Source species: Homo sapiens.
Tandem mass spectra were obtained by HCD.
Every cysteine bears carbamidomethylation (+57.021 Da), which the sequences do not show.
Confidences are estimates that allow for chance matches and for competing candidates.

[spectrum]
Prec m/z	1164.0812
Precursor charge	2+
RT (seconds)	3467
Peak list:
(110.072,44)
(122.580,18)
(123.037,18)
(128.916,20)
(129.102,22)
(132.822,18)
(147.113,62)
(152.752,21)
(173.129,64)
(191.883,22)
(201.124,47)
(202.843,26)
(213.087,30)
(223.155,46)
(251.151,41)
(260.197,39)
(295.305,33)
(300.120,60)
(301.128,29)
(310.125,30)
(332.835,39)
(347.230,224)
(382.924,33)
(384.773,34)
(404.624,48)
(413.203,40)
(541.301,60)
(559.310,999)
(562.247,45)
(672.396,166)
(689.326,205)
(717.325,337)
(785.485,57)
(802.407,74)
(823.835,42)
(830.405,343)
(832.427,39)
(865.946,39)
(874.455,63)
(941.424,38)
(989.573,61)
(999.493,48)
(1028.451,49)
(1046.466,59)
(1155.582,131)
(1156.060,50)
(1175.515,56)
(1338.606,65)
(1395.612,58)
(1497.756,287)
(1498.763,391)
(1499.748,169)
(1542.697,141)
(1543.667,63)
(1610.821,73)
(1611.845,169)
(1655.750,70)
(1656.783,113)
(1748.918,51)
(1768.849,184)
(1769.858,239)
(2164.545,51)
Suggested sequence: SLESYHISEEYGFLLPDSLK
Est. probability: 0.99
Mods: none; Formula: C107H159N23O35; Calculated mass: 2326.1369 Da; Precursor error: +4.7 ppm; Protein match: Indoleamine 2,3-dioxygenase 2 (IDO2, Q6ZQW0); Protein positions: 15-34; Protein's organism: Homo sapiens; Measured neutral mass: 2326.148 Da
Marked peaks: y5 = 559.31 | y13 isotope = 1498.76 | b7 = 830.41 | b6 = 717.33 | y13 = 1497.76 | b15 isotope = 1769.86 | y3 = 347.23 | a6 = 689.33 | b15 = 1768.85 | y6 = 672.40 | b13 = 1542.70 | precursor-NH3^2 = 1155.58 | a7 = 802.41 | y14 = 1610.82 | b14 = 1655.75 | b11 = 1338.61 | a2 = 173.13 | y15^2 = 874.46 | y1 = 147.11 | y9 = 989.57 | y5-H2O = 541.30 | int(PDS) = 300.12 | b9 = 1046.47 | b12 = 1395.61 | y7 = 785.49 | b10 = 1175.52 | b9-H2O = 1028.45 | y17^2 = 999.49 | b2 = 201.12 | int(HI-CO) = 223.16 | b5-H2O = 562.25 | imm. H = 110.07 | int(HI) = 251.15 | int(LPDS) = 413.20 | y15-NH3^2 = 865.95 | y2 = 260.20 | int(PD) = 213.09 | int(YH) = 301.13 | y1-H2O = 129.10